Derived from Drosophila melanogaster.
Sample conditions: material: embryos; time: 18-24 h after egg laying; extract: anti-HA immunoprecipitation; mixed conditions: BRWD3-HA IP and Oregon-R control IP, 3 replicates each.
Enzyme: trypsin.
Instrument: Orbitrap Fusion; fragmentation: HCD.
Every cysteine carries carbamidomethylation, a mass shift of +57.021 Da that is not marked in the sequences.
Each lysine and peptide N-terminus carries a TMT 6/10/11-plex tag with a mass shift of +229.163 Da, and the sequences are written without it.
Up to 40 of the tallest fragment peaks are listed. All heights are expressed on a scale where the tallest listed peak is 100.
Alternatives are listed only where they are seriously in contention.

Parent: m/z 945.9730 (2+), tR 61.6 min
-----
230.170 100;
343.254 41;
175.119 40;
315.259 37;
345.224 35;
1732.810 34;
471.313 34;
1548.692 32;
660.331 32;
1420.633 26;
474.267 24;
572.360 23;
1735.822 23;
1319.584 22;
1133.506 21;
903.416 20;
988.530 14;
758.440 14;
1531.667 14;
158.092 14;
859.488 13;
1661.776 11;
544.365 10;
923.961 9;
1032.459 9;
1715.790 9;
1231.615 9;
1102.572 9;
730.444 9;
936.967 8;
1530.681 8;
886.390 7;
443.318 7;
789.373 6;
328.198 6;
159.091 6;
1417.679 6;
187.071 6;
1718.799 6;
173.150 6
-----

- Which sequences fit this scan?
  IQTWTENEGEEGLR
Probability: 0.99

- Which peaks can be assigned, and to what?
  158.092: y1-NH3
159.091: W immonium
175.119: y1
187.071: int EG
230.170: intact tag
315.259: a1
328.198: y3-NH3
343.254: b1
345.224: y3
443.318: a2
471.313: b2
474.267: y4
544.365: a3
572.360: b3
660.331: y6
730.444: a4
758.440: b4
789.373: y7
859.488: b5
886.390: y8-NH3
903.416: y8
936.967: p-H2O^2
988.530: b6
1032.459: y9
1102.572: b7
1133.506: y10
1231.615: b8
1319.584: y11
1417.679: b10
1420.633: y12
1530.681: y13-H2O
1531.667: y13-NH3
1548.692: y13

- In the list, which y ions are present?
  y1, y3, y4, y6, y7, y8, y9, y10, y11, y12 and y13.

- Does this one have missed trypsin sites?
  No site was missed.